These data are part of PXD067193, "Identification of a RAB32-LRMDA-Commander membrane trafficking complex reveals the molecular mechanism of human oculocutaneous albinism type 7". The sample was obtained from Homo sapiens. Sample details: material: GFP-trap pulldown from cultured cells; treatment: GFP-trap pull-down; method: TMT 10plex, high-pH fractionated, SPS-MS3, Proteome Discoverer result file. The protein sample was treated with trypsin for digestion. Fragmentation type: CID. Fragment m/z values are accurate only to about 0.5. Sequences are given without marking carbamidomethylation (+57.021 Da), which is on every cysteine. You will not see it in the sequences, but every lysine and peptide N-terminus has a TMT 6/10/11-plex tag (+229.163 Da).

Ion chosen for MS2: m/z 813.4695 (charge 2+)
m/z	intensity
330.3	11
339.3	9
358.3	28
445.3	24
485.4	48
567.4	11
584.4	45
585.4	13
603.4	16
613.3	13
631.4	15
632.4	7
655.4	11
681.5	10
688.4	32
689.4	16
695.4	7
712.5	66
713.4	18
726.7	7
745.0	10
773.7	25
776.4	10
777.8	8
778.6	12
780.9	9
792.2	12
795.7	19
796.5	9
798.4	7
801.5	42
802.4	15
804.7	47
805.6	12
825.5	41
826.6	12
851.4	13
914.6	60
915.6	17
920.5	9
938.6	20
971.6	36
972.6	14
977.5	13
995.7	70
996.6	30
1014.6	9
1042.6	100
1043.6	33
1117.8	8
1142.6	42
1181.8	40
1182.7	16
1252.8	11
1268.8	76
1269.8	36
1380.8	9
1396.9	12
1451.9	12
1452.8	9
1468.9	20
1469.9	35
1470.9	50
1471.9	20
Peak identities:
584.4	y5
655.4	y6 +A
712.5	y7 +G
825.5	y8 +L
938.6	y9 +L
995.7	y10 +G
1181.8	y11 +W
1268.8	y12 +S
358.3	b1 +Q
445.3	b2 +S
631.4	b3 +W
688.4	b4 +G
801.5	b5 +L
914.6	b6 +L
971.6	b7 +G
1042.6	b8 +A
1252.8	b10 +PI
1380.8	b11 +Q
1451.9	b12 +A
567.4	y5-17
695.4	y7-17
613.3	b3-18
330.3	a1
603.4	a3
804.7	parent-18^2
585.4	y5 isotope
632.4	b3 isotope
689.4	b4 isotope
713.4	y7 isotope
802.4	b5 isotope
826.6	y8 isotope
915.6	b6 isotope
972.6	b7 isotope
996.6	y10 isotope
1043.6	b8 isotope
1182.7	y11 isotope
1269.8	y12 isotope
1452.8	b12 isotope
Candidates:
* QSWGLLGAPIQAR (confidence 99%)
Chemical formula: C71[13C]4H121N20[15N]O19 | Intensity explained: 71% | Bond coverage: 11 of 12 | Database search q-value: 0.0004 | From protein: Coiled-coil domain-containing protein 22 (CCDC22, O60826) | Position in protein: 258-270 | Neutral mass: 1624.924 Da | Order not shown by the fragments: P9-I10